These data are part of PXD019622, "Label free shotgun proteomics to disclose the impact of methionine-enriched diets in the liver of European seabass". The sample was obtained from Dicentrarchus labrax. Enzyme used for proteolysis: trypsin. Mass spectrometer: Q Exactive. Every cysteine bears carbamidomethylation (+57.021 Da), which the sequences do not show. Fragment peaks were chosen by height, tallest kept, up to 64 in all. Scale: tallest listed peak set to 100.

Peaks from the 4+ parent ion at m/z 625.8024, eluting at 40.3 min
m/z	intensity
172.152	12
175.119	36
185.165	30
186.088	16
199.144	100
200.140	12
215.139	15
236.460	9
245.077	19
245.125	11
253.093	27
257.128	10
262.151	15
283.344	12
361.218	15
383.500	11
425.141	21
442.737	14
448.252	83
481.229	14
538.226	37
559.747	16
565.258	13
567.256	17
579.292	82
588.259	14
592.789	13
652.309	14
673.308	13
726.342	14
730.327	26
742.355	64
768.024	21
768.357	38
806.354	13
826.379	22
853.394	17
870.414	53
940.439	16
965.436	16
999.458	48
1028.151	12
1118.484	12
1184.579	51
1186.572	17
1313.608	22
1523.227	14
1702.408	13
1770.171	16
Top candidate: VVLGDHDINSHEGKEQYMSVSR (confidence 99%)
Mods: none | Precursor error: -0.3 ppm | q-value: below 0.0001 | From protein: pancreatic elastase (ELA3, E6ZF37) | Position in protein: 88-109 | Precursor neutral mass: 2499.180 Da | Residues whose order the peaks leave open: G4-H6, D7-I8, N9-H11, G13-K14
Labelled peaks:
- y1, 175.119
- y2, 262.151
- y3, 361.218
- y4, 448.252
- y5, 579.292
- y6, 742.355
- y7, 870.414
- y8, 999.458
- y10, 1184.579
- y10++, 592.789
- y11, 1313.608
- y14++, 826.379
- y16++, 940.439
- y19+++, 730.327
- y20+++, 768.024
- b2, 199.144
- y2-NH3, 245.125
- y7-NH3, 853.394
- int DH, 253.093
- int GDHD, 425.141
- y20+++ isotope, 768.357